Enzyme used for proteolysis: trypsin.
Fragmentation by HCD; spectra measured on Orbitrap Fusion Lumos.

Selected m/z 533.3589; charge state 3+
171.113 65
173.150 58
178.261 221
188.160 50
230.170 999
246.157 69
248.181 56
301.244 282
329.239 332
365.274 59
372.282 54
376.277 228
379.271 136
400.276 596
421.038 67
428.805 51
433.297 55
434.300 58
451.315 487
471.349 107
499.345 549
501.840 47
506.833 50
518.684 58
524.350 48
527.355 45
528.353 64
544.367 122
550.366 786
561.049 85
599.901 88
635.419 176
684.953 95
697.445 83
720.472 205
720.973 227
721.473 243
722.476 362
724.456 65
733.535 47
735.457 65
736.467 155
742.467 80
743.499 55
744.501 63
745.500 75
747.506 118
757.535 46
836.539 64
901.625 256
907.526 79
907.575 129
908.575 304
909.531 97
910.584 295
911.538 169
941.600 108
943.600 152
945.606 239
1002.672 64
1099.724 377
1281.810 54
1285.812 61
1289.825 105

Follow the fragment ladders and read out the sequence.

The precursor ion at m/z 533.3589 carries charge 3+, so its neutral mass is 1597.055 Da.

y series (read from the C-terminus; start 19.018, water plus a proton):
y1 376.277: +357.259 = K(+229.16)
y2 733.535: +357.258 = K(+229.16)
y4 901.625: +168.090 = a mass that would fit A + P
y5 1002.672: +101.047 = T
y6 1099.724: +97.052 = P
Spacing between the final y ion and MH+: 498.34 = a mass that would fit L/I + R, after taking off the terminal +229.16

Here is the b series, read from the N-terminus and starting from a proton (1.007):
b1 329.239: +328.232 = V with the terminal +229.16
b2 400.276: +71.037 = A
b3 499.345: +99.069 = V
b5 697.445: +198.100 = a mass that would fit P + T

Result: (tmt)-VAVPT<168.090>K(tmt)K(tmt), incomplete where a mass is shown.

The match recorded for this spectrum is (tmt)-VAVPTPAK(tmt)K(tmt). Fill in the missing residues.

168.090: PA, 168.090 by calculation
Total: 1597.054 Da calculated, 1597.055 Da from the precursor.

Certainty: high, 99%
Explained peaks:
376.277,y1 +K(tmt)
733.535,y2 +K(tmt)
901.625,y4 +PA
451.315,y4 2+
1002.672,y5 +T
501.840,y5 2+
1099.724,y6 +P
550.366,y6 2+
599.901,y7 2+ +V
635.419,y8 2+ +A
329.239,b1 +(tmt)-V
400.276,b2 +A
499.345,b3 +V
697.445,b5 +PT
301.244,a1
372.282,a2
471.349,a3
527.355,parent-H2O 3+
171.113,int(AV)
724.456,int(PTPAK(tmt))
230.170,tag ion